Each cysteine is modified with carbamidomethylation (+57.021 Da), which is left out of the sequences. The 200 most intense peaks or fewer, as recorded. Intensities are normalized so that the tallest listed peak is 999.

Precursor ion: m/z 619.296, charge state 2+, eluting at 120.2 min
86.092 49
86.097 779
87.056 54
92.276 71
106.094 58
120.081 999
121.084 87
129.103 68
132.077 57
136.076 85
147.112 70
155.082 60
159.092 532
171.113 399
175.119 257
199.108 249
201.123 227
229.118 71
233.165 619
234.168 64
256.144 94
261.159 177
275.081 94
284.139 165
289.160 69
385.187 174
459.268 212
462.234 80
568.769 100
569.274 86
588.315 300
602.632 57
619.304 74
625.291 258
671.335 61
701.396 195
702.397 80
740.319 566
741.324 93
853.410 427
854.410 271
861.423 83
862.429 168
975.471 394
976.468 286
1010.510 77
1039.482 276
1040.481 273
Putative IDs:
- TPWLDYASER, 99%
PTMs: none
Formula: C56H80N14O18
Share of listed intensity explained: 54%
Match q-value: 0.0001
Precursor neutral mass: 1236.577 Da
Residues the ladder does not order: A7-E9
Ions assigned:
86.097  imm. L/I
136.076  imm. Y
159.092  imm. W
171.113  a2+
175.119  y1+
199.108  b2+
201.123  internal LD-CO
229.118  internal LD
256.144  internal PW-CO
284.139  internal PW
385.187  b3+
462.234  y4+
568.769  y9++
569.274  y9++ iso1
625.291  y5+
740.319  y6+
741.324  y6+ iso1
853.410  y7+
854.410  y7+ iso1
1039.482  y8+
1040.481  y8+ iso1
Probable second peptide in the scan: FLNCLEGINR/2 at m/z 618.31, with b2+ 261.159, y2+ 289.160, y4+ 459.268, y6+ 701.396, y7+ 861.423, y8+ 975.471

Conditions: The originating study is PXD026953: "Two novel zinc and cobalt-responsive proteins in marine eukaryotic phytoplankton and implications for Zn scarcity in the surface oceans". Conditions of this sample: organism: Thalassiosira pseudonana; strain: CCMP1335; material: whole cells; treatment: zinc added (no cobalt); time: log phase; medium: EDTA-buffered trace metal seawater medium. The proteins underwent trypsin digestion. The instrument was Q Exactive.